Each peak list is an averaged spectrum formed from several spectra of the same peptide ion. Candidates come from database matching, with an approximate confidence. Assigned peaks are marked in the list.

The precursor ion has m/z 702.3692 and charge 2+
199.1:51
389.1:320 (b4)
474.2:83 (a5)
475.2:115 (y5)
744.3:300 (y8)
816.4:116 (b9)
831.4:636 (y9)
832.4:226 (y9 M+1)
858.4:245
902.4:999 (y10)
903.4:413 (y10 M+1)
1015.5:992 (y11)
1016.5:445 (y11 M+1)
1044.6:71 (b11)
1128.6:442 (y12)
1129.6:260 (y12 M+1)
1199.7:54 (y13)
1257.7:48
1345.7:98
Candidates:
#1 M(+15.99)GAILASGVLDAGGR 0.99
Modified residues: oxidation on M1 | Theoretical neutral mass: 1402.7238 Da | Explained intensity: 93% | Residues whose order the peaks leave open: M1-G2, G8-V9, A12-R15

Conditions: Material from Zea mays was analysed. Tandem mass spectra were obtained by HCD. MS2 resolution: low (0.5 m/z tolerance).